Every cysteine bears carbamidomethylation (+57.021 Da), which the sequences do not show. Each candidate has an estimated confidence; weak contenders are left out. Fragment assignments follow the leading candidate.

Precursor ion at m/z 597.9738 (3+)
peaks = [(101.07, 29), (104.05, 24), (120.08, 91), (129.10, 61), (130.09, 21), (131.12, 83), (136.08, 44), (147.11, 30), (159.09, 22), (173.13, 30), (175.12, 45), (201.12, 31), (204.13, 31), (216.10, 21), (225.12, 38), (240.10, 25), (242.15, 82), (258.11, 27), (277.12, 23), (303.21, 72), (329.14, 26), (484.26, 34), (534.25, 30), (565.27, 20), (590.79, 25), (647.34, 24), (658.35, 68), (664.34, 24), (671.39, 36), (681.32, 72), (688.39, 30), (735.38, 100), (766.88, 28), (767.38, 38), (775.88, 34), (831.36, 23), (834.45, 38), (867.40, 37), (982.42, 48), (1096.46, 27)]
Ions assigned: 101.07 is imm Q, 104.05 is imm M, 175.12 is y1, 225.12 is b2-NH3, 242.15 is b2, 303.21 is y2, 565.27 is y4, 590.79 is y10²⁺, 647.34 is y11²⁺, 664.34 is y5, 671.39 is y6-CH4SO, 735.38 is y6, 766.88 is y13-H2O²⁺, 767.38 is y13-NH3²⁺, 775.88 is y13²⁺, 834.45 is y7
ID: LQQELTNMVAVM[Oxidation]DKR
Posterior probability: 0.99
PTMs: oxidation on M12; Elemental formula: C74H130N22O25S2; Share of listed intensity explained: 41%; Backbone bonds with an ion: 9 of 14; Source protein: MSP domain-containing protein (AXG93_3005s1240, A0A176WLE5); Location: 200-214; Measured neutral mass: 1790.900 Da

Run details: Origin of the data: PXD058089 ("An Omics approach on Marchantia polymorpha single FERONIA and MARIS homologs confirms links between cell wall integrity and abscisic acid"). Species: Marchantia polymorpha. The sample: run type: fraction series; material: thallus with rhizoids; pooled conditions: Tak-1, Tak-2, Mpfer-1, Mpmri-1; extract: strong cation exchange fractionation; fraction: SCX fraction 8. The proteins had been digested by trypsin. Fragment spectra were generated by HCD and measured on Q Exactive Plus.